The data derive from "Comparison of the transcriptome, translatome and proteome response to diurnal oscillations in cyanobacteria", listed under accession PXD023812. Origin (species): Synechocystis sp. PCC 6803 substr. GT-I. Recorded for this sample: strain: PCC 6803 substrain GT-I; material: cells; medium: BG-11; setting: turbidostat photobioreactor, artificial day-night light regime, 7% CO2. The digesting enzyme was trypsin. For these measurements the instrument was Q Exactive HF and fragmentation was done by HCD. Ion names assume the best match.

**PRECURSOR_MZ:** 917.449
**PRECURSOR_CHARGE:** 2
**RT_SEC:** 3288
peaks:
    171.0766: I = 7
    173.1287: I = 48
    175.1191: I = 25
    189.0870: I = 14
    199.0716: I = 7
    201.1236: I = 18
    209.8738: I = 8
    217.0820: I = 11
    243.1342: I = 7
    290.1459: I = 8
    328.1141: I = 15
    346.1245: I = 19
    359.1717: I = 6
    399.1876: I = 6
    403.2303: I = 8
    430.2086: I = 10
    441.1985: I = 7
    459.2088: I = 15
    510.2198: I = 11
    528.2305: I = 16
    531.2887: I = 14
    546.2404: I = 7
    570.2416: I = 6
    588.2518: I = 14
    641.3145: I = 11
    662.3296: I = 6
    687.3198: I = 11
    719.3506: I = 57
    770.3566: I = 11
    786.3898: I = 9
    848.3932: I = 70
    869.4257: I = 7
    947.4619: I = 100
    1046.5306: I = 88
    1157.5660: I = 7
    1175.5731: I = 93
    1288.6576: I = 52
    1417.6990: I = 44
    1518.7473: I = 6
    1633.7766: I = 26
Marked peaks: 175.1191 = y1, 290.1459 = y2, 403.2303 = y3, 531.2887 = y4, 662.3296 = y5, 719.3506 = y6, 848.3932 = y7, 947.4619 = y8, 1046.5306 = y9, 1175.5731 = y10, 1288.6576 = y11, 1417.6990 = y12, 1518.7473 = y13, 1633.7766 = y14, 201.1236 = b2, 546.2404 = b5, 1157.5660 = y10-H2O, 399.1876 = b4-H2O, 528.2305 = b5-H2O, 641.3145 = b6-H2O, 770.3566 = b7-H2O, 869.4257 = b8-H2O, 173.1287 = a2, 189.0870 = N(+0.98)T-CO internal, 199.0716 = N(+0.98)T-H2O internal, 217.0820 = N(+0.98)T internal, 243.1342 = EL internal, 328.1141 = N(+0.98)TE-H2O internal, 346.1245 = N(+0.98)TE internal, 430.2086 = GMQI internal, 459.2088 = LN(+0.98)TE internal
Top hit: SLN(+0.98)TELEVVEGMQIDR - 0.99
Formula: C76H128N20O30S
Intensity explained: 91%
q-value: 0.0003
Protein match: Chaperonin GroEL 2 (groEL2, P22034)
Position in protein: 180-195
Taxon: Synechocystis sp.
Neutral mass: 1832.883 Da
Order not fixed by the main ion series: S1-L2